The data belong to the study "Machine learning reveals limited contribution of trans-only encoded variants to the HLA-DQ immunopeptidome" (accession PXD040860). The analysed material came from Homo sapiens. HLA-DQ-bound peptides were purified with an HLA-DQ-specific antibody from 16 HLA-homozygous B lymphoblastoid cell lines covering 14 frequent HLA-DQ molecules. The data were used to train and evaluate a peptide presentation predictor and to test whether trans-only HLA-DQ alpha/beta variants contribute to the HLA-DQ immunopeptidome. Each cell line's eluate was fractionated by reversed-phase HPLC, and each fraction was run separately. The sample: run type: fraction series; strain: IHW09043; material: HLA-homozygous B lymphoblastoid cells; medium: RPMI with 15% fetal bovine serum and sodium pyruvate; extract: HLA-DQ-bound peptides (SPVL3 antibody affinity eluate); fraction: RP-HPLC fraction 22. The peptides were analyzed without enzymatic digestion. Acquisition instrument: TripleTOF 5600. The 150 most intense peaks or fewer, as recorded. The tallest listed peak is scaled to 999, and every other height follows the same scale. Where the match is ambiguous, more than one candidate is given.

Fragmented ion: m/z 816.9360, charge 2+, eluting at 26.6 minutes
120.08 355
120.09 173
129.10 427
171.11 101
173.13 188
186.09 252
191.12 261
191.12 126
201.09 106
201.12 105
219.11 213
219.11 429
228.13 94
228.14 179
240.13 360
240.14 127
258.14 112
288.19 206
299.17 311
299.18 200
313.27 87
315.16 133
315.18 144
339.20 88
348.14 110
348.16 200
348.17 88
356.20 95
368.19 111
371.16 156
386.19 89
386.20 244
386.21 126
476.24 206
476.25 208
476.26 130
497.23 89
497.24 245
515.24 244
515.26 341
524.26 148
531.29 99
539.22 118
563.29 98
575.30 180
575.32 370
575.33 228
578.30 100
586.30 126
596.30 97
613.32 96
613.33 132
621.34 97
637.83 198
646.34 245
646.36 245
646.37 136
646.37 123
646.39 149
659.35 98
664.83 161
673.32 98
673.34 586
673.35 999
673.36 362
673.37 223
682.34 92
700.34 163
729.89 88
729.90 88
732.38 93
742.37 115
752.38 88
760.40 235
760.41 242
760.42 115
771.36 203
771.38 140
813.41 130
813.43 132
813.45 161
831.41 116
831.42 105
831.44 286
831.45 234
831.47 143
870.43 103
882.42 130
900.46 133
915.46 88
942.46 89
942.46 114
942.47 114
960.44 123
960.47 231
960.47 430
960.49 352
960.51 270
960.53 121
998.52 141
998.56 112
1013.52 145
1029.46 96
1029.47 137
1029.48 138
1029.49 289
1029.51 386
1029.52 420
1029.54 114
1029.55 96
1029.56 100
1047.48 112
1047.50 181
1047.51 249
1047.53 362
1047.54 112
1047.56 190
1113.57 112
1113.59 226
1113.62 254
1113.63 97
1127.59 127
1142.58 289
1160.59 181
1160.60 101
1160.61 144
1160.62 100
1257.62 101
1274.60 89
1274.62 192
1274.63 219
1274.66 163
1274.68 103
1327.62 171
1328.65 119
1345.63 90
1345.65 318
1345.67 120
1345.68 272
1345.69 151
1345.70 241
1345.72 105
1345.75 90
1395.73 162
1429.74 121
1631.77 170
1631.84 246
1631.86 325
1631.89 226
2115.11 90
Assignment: FAEKVANAESLNAIGV - 0.99
Precursor mass error: +3.4 ppm
Explained intensity: 27%
Bonds covered: 13 of 15
Measured neutral mass: 1631.857 Da
Residues the ladder does not order: F1-A2, G15-V16
Ion assignments:
y3+: 288.19
b2+: 219.11
b3+: 348.16
b4+: 476.25
b5+: 575.32
b6+: 646.36
b7+: 760.40
b8+: 831.44
b9+: 960.47
b10+: 1047.51
b10++: 524.26
b11+: 1160.59
b12+: 1274.63
b12++: 637.83
b13+: 1345.68
b13++: 673.34
b14++: 729.89
b8-H2O+: 813.43
b9-H2O+: 942.47
b10-H2O+: 1029.49
b10-H2O++: 515.26
b11-H2O+: 1142.58
b12-NH3+: 1257.62
b13-NH3+: 1328.65
b13-NH3++: 664.83
a2+: 191.12
int(LNA): 299.17
int(SLNA): 386.20
F immonium: 120.08